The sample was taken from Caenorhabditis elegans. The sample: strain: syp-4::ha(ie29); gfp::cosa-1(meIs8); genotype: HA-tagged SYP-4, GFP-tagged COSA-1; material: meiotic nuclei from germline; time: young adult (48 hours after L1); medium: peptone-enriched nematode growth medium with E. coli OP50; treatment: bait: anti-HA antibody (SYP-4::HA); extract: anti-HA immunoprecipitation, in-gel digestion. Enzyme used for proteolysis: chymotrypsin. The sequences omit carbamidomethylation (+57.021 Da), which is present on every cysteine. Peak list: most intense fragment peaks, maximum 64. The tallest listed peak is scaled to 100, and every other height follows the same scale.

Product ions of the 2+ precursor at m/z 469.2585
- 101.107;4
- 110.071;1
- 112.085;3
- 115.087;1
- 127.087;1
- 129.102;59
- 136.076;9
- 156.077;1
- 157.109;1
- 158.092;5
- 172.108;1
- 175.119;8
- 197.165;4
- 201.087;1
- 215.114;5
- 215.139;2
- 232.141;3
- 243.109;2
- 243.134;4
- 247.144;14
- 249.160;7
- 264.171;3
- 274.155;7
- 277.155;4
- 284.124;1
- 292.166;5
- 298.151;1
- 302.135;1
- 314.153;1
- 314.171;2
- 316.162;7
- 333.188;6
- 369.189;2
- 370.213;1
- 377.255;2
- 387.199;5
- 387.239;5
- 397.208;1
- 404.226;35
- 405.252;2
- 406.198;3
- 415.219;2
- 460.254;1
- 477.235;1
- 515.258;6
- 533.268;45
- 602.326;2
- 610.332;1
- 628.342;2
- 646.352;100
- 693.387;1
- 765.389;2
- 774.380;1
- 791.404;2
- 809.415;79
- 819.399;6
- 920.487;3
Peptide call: KYLEATGR
Certainty: 99%
Modifications: none
Formula: C41H68N12O13
Calculated mass: 936.5029 Da
Precursor mass error: -0.5 ppm
Explained intensity: 77%
Protein: Probable aconitate hydratase, mitochondrial (aco-2, P34455)
Position in protein: 302-309
Observed mass: 936.502 Da
Specificity: one end was not made by the enzyme
Order not shown by the fragments: none
Identified fragments: 101.107 a1, 136.076 imm Y, 157.109 y1-H2O, 158.092 y1-NH3, 175.119 y1, 201.087 int. EA, 215.114 y2-NH3, 215.139 int. LE-CO, 232.141 y2, 243.134 int. LE, 249.160 int. YL-CO, 264.171 a2, 274.155 b2-H2O, 277.155 int. YL, 284.124 int. EAT-H2O, 292.166 b2, 302.135 int. EAT, 314.171 int. LEA, 316.162 y3-NH3, 333.188 y3, 377.255 a3, 387.199 y4-NH3, 387.239 b3-H2O, 404.226 y4, 405.252 b3, 406.198 int. YLE, 415.219 int. LEAT, 460.254 p-H2O^2, 477.235 int. YLEA, 515.258 y5-H2O, 533.268 y5, 628.342 y6-H2O, 646.352 y6, 791.404 y7-H2O, 809.415 y7